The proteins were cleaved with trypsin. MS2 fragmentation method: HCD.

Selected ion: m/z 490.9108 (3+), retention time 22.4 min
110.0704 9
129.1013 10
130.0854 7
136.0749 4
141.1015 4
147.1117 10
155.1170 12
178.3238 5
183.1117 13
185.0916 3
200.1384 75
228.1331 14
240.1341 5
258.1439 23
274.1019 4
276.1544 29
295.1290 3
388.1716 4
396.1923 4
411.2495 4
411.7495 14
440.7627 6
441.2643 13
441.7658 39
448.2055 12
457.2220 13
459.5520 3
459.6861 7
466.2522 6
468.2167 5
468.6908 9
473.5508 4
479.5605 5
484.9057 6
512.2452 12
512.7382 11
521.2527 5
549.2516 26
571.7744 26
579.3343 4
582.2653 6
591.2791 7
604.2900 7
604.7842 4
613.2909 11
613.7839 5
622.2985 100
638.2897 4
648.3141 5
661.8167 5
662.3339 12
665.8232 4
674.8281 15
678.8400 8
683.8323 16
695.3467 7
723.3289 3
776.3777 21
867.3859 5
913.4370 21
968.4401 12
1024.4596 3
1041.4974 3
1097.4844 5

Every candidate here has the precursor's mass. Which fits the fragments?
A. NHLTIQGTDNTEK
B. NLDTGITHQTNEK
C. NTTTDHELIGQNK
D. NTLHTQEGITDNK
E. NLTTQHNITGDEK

E, that is, NLTTQHNITGDEK. Compare the matched b and y ions: 4 for A, 5 for B, 2 for C, 5 for D and 15 for E.

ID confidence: 99%
Fragment matches:
ion	m/z
H immonium	110.0704
y1-H2O	129.1013
y1-NH3	130.0854
y1	147.1117
a2	200.1384
b2	228.1331
y2-H2O	258.1439
internal TGD	274.1019
y2	276.1544
b7-H2O²⁺	396.1923
y4	448.2055
y8²⁺	457.2220
internal TTQH	468.2167
p-H2O³⁺	484.9057
y9-H2O²⁺	512.2452
y9-NH3²⁺	512.7382
y9²⁺	521.2527
y5	549.2516
y10²⁺	571.7744
y11-H2O²⁺	613.2909
y11-NH3²⁺	613.7839
y11²⁺	622.2985
y6	662.3339
y12²⁺	678.8400
b6	695.3467
y7	776.3777
y8	913.4370
y9-NH3	1024.4596
y9	1041.4974